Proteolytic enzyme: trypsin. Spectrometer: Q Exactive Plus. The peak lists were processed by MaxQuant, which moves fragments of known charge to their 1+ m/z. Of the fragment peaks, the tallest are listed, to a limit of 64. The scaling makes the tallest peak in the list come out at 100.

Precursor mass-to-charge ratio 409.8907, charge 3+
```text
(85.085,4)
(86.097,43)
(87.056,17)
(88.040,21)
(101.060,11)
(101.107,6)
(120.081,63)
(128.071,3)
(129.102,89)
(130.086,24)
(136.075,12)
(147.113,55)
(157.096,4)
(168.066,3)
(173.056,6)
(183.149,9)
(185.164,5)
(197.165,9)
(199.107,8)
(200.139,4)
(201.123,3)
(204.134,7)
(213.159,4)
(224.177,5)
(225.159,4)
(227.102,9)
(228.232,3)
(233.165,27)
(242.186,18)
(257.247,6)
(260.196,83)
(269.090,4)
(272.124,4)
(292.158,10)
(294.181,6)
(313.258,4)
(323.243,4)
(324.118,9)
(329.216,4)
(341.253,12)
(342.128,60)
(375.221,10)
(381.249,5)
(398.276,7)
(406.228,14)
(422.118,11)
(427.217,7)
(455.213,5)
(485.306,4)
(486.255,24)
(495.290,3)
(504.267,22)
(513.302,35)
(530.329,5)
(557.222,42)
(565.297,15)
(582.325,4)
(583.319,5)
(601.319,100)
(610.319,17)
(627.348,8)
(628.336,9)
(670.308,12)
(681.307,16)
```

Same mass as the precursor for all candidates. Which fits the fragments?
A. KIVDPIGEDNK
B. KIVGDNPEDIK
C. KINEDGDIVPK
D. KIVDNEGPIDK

Answer: B

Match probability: 99%
Annotation: 147.113 (y1); 260.196 (y2); 375.221 (y3); 504.267 (y4); 601.319 (y5); 242.186 (b2); 341.253 (b3); 398.276 (b4); 513.302 (b5); 627.348 (b6); 129.102 (y1-18); 130.086 (y1-17); 486.255 (y4-18); 292.158 (y5-18^2); 224.177 (b2-18); 225.159 (b2-17); 323.243 (b3-18); 381.249 (b4-17); 495.290 (b5-18); 610.319 (b6-17); 101.107 (a1); 313.258 (a3); 485.306 (a5); 157.096 (int(VG)); 173.056 (int(GD)); 185.164 (int(IV-28)); 199.107 (int(PE-28)); 213.159 (int(IV)); 227.102 (int(PE)); 272.124 (int(VGD)); 324.118 (int(PED-18)); 342.128 (int(PED)); 455.213 (int(PEDI)); 86.097 (L/I immonium); 87.056 (N immonium); 88.040 (D immonium)